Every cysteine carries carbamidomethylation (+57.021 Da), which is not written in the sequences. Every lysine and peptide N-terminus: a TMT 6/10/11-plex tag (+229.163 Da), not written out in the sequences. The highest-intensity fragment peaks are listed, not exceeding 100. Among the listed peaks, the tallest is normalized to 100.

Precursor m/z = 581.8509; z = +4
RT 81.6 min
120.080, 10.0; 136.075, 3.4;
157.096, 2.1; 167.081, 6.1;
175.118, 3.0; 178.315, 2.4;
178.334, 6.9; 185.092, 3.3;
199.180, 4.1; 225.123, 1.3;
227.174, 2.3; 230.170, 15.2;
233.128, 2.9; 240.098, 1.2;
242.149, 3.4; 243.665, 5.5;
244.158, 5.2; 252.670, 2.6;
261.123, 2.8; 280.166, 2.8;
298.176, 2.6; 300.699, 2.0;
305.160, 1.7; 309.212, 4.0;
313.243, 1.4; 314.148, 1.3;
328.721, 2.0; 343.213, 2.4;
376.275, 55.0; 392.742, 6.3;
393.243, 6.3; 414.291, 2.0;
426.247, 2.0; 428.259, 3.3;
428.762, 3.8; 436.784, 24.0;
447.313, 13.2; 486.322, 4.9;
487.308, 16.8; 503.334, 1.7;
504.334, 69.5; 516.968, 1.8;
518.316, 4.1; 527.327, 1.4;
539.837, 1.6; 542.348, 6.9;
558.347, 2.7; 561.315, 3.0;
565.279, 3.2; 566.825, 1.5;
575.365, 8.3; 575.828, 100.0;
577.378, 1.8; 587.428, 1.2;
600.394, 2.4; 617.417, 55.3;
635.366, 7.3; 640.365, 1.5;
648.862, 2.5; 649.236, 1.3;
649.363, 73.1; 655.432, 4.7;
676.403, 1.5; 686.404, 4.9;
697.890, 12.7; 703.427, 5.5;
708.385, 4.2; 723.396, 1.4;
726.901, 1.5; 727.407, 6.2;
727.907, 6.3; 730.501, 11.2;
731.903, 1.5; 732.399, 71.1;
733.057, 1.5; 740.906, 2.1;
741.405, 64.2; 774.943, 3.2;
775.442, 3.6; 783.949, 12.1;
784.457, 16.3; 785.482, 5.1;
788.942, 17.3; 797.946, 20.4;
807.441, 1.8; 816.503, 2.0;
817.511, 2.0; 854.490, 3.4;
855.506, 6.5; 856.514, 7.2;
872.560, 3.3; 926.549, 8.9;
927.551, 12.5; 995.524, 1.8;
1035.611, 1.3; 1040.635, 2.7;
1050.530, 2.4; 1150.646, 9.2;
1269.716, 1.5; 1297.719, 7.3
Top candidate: KGIDYDFPSLILQK
Probability correct: 99%
Mods: only the fixed ones; Chemical formula: C101[13C]12H181N20[15N]3O28; Theoretical neutral mass: 2323.3760 Da; From protein: MKI67 FHA domain-interacting nucleolar phosphoprotein (NIFK, Q9BYG3); Position in protein: 179-192; Taxon: Homo sapiens
Fragment annotation:
575.828	b6++
649.363	b7++
732.399	b9-H2O++
504.334	y2
741.405	b9++
617.417	y3
376.275	y1
436.784	b4++
797.946	b10++
788.942	b10-H2O++
487.308	y2-NH3
230.170	cleaved tag
697.890	b8++
730.501	y4
120.080	imm(F)
1150.646	b6
1297.719	b7
167.081	PS-H2O internal
244.158	y2-NH3++
486.322	y2-H2O
518.316	b5++
199.180	LI-CO internal
309.212	y3++
854.490	b11++
136.075	imm(Y)
242.149	LQ internal
185.092	PS internal
872.560	b4
280.166	PSL-H2O internal
252.670	y2++
298.176	PSL internal
600.394	y3-NH3
227.174	LI internal
157.096	PS-CO internal
300.699	y3-NH3++
566.825	b6-H2O++
1269.716	a7
587.428	b1

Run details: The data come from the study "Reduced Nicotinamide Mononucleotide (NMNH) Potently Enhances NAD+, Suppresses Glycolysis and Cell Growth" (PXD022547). Taxon: Homo sapiens. Sample conditions: material: cultured cells. Digestion of the proteins employed trypsin. The measurements used Orbitrap Fusion Lumos as the mass spectrometer and HCD for fragmentation.